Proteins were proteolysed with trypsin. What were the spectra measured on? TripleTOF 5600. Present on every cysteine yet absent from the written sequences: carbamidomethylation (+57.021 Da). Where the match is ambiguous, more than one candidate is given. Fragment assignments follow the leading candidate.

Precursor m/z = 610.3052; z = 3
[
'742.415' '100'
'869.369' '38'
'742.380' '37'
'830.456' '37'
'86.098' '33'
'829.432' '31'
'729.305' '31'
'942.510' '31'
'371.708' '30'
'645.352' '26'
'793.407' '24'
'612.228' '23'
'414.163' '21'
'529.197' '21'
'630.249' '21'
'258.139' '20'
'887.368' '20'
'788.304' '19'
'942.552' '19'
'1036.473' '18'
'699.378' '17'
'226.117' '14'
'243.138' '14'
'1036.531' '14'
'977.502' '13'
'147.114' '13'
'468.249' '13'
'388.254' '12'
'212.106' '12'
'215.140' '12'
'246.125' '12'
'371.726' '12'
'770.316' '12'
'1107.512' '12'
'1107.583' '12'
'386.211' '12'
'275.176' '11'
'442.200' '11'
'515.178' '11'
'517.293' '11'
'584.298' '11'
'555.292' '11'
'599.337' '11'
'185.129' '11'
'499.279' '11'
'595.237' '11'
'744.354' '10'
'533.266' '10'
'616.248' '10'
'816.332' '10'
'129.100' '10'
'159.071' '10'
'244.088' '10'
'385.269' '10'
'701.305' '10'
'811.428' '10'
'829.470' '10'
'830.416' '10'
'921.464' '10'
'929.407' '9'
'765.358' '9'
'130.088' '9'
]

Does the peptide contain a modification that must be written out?
Nope.

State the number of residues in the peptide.
17 residues long.

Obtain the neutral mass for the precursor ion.
That works out to 1827.894 Da: (m/z − 1.00728) × 3.

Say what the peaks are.
86.098 = L/I immonium; 129.100 = y1-H2O; 130.088 = y1-NH3; 147.114 = y1; 275.176 = y2; 371.708 = y6 2+; 388.254 = y3; 414.163 = internal PNSD; 499.279 = y4-H2O; 517.293 = y4; 645.352 = y5; 742.415 = y6; 788.304 = b8; 811.428 = y7-H2O; 829.432 = y7; 869.369 = b9-H2O; 887.368 = b9; 942.510 = y8

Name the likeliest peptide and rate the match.
ASPNSDDTVLSPQELQK
ID confidence: almost certain

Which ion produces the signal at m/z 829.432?
At m/z 829.432: y7, corresponding to the last 7 residues (SPQELQK), charge 1+.

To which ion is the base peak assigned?
m/z 742.415 is assigned as y6, that is, the last 6 residues (PQELQK), charge 1+.

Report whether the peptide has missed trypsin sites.
None.

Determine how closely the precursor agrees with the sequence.
m/z calculated: 610.3023. Resulting error: +4.8 ppm.